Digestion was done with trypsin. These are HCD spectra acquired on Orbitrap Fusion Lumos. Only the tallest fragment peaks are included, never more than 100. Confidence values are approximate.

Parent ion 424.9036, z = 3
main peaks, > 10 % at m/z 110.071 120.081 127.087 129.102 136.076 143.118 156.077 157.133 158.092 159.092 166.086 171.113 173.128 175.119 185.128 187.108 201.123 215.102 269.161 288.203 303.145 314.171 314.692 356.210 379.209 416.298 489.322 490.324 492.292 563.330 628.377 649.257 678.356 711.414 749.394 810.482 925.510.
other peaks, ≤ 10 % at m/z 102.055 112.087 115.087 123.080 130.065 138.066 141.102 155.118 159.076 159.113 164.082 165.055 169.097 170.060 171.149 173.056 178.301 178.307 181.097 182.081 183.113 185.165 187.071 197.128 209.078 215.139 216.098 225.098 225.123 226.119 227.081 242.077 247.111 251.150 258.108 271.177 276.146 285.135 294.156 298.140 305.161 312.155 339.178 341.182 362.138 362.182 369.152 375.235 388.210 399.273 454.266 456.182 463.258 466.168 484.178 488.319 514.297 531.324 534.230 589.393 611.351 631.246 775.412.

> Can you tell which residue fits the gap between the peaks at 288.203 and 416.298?
gap=128.095; residue=lysine (K); residue mass=128.095

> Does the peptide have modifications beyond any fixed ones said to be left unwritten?
Yes, as follows: oxidation on M6.

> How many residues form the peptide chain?
A total of 11 residues.

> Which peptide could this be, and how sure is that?
ALVDVM[+15.9949]PDKLR
Conf.: 99%

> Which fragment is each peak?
[(175.119, "y1"), (288.203, "y2"), (416.298, "y3"), (531.324, "y4"), (628.377, "y5"), (314.692, "y5 2+"), (775.412, "y6"), (388.210, "y6 2+"), (185.128, "b2"), (158.092, "y1-NH3"), (271.177, "y2-NH3"), (399.273, "y3-NH3"), (514.297, "y4-NH3"), (611.351, "y5-NH3"), (711.414, "y6-CH4SO"), (356.210, "y6-CH4SO 2+"), (379.209, "y6-H2O 2+"), (810.482, "y7-CH4SO"), (925.510, "y8-CH4SO"), (157.133, "a2"), (314.171, "internal VDV"), (341.182, "internal PDK"), (362.138, "internal DVM[+15.9949]"), (454.266, "internal PDKL"), (112.087, "imm. R-NH3")]

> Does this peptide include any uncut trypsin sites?
1, namely after K9.

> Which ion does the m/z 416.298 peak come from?
The peak at m/z 416.298 belongs to y3, i.e. the last 3 residues (KLR), charge 1+.